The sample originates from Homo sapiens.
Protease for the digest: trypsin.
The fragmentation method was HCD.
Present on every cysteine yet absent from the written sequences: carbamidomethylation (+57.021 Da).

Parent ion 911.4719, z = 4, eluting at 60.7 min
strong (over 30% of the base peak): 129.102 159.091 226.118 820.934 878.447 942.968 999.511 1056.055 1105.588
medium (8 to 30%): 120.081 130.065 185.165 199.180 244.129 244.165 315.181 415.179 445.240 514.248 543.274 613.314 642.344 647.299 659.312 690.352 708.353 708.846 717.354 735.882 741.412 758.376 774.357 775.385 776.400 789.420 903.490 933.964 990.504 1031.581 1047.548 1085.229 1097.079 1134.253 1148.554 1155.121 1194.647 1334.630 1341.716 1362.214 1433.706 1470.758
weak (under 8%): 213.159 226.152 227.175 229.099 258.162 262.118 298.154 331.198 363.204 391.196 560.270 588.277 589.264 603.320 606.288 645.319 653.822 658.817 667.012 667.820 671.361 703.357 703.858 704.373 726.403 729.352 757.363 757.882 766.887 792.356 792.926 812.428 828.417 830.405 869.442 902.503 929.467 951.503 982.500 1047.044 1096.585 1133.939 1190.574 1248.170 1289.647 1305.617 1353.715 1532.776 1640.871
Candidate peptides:
  GSVFNTWKPMWVVLLEDGIEFYKKKSDNSPK [99%]
Formula: C170H256N40O47S
Precursor mass error: -0.2 ppm
Intensity explained: 80%
Cleavages seen: 22 of 30
Neutral mass: 3641.858 Da
Residues the ladder does not order: G1-V3, N5-T6, W7-K8, P9-M10, G18-I19, P30-K31
What each peak is:
120.08 F immonium
129.10 y1-H2O
159.09 W immonium
185.17 int(VL-CO)
199.18 int(LL-CO)
213.16 int(VL)
226.12 b3-H2O
227.18 int(LL)
229.10 int(PM)
244.13 b3
244.17 y2
262.12 int(FN)
315.18 int(WK)
331.20 y3
363.20 a4
391.20 b4
415.18 int(PMW)
445.24 y4
514.25 int(PMWV)
543.27 int(WKPM)
560.27 y5
588.28 b6-H2O
589.26 b6-NH3
606.29 b6
613.31 int(PMWVV)
647.30 y6
658.82 b11-H2O++
659.31 b11-NH3++
667.82 b11++
671.36 y11++
704.37 y18+++
708.35 b12-H2O++
708.85 b12-NH3++
717.35 b12++
726.40 int(PMWVVL)
735.88 y12++
757.88 b13-H2O++
766.89 b13++
774.36 b7-H2O
812.43 y14-NH3++
820.93 y14++
869.44 y15-H2O++
878.45 y15++
903.49 y8
933.96 y16-H2O++
942.97 y16++
990.50 y17-H2O++
999.51 y17++
1031.58 y9
1047.04 y18-H2O++
1047.55 y18-NH3++
1056.06 y18++
1096.59 y19-H2O++
1097.08 y19-NH3++
1105.59 y19++
1148.55 b10
1155.12 y20++
1194.65 y10
1248.17 y21++
1334.63 b11
1341.72 y11
1362.21 y23++
1433.71 b12
1470.76 y12
1532.78 b13
1640.87 y14